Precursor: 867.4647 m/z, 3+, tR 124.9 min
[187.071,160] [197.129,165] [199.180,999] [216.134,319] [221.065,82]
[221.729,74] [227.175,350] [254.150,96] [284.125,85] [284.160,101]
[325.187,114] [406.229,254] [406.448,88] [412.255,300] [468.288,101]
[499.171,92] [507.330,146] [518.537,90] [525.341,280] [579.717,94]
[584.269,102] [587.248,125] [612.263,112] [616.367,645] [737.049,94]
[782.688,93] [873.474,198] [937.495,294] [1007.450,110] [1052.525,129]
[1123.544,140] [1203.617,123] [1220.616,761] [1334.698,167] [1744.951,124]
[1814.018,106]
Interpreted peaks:
406.229	y4
616.367	y6
937.495	y9
1052.525	y10
1220.616	y12
1744.951	y17
227.175	b2
199.180	a2
187.071	internal GE
197.129	internal PV
216.134	internal SK
284.125	internal PAD
284.160	internal PVS
412.255	internal PVSK
525.341	internal PVSKL
Proposed peptides:
* IIAGEGDSIPVSKLPADGTYPLGTTK: strong
Modifications: none | Molecular formula: C116H190N28O39 | Theoretical neutral mass: 2599.3745 Da | Explained intensity: 68% | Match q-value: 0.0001 | Species: Chlorobaculum tepidum | Order taken from the database: A3-I9, P10-L14, P15-A16, G18-Y20, P21-L22, G23-K26

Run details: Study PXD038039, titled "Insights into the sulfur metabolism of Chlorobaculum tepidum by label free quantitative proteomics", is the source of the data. Sample species: Chlorobaculum tepidum TLS. Proteolysis was carried out with trypsin. These are HCD spectra.